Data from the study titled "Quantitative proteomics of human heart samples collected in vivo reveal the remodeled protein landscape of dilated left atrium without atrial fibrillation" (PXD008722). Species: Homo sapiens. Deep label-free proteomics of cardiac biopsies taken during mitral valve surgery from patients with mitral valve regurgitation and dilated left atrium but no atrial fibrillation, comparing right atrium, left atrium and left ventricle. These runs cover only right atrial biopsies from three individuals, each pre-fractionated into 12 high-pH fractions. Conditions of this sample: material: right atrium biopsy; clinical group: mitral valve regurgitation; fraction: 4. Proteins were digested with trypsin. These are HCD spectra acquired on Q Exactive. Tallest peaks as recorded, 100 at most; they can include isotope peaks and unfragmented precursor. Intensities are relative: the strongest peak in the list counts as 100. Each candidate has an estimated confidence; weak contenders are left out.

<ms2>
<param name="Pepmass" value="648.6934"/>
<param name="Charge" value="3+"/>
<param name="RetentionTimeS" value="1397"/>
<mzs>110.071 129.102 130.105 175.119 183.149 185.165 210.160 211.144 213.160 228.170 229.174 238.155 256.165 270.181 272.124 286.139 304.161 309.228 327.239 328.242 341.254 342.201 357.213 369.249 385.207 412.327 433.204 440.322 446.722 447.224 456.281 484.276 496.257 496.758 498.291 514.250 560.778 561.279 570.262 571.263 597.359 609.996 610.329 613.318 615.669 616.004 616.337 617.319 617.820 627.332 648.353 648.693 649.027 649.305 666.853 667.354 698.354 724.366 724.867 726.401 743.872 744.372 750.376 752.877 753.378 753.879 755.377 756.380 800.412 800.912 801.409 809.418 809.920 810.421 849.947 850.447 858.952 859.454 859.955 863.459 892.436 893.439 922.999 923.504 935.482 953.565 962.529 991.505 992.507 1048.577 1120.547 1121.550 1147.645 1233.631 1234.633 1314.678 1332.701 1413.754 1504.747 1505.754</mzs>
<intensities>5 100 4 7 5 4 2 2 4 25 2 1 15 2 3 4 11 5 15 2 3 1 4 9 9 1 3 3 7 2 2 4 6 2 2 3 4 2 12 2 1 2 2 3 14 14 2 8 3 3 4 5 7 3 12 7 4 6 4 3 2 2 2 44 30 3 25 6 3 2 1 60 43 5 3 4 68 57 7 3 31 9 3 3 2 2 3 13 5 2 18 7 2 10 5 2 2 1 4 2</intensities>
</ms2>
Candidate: VKVLGDVIEVHGKHEER
Estimated confidence: confident
PTMs: none | Chemical formula: C85H142N26O26 | Matched intensity: 80% | Bond coverage: 16 of 16 | Protein match: Alpha-crystallin B chain (CRYAB, P02511) | Organism: Homo sapiens | Observed mass: 1943.058 Da | Order not shown by the fragments: none
Fragment matches: y1 175.119; y2 304.161; y3 433.204; y4 570.262; y5 698.354; y6 755.377; y7 892.436; y7^2 446.722; y8 991.505; y8^2 496.257; y9 1120.547; y9^2 560.778; y10 1233.631; y10^2 617.319; y11 1332.701; y11^2 666.853; y12^2 724.366; y13 1504.747; y13^2 752.877; y14^2 809.418; y15^2 858.952; y16^2 922.999; y16^3 615.669; b2 228.170; b3 327.239; b4 440.322; b9 953.565; y11-18 1314.678; y13-18^2 743.872; y14-18^2 800.412; y15-18^2 849.947; y15-17^2 850.447; b2-18 210.160; b2-17 211.144; b3-18 309.228; a4 412.327; precursor^3 648.693; internal VL-28 185.165; internal VL 213.160; internal VLG 270.181; internal GDV 272.124; internal LGD 286.139; internal KVL 341.254; internal VIE 342.201; internal VLGD 385.207; imm(H) 110.071; b2 isotope 229.174; b3 isotope 328.242; y7^2 isotope 447.224; y8^2 isotope 496.758; y9^2 isotope 561.279; y4 isotope 571.263; y16^3 isotope 616.004; y16^3 2nd isotope 616.337; y10^2 isotope 617.820; precursor^3 isotope 649.027; y11^2 isotope 667.354; y12^2 isotope 724.867; y13-18^2 isotope 744.372; y13^2 isotope 753.378; y13^2 2nd isotope 753.879; y6 isotope 756.380; y14-18^2 isotope 800.912; y14-18^2 2nd isotope 801.409; y14^2 isotope 809.920; y14^2 2nd isotope 810.421; y15^2 isotope 859.454; y15^2 2nd isotope 859.955; y7 isotope 893.439; y16^2 isotope 923.504; y8 isotope 992.507; y9 isotope 1121.550; y10 isotope 1234.633; y13 isotope 1505.754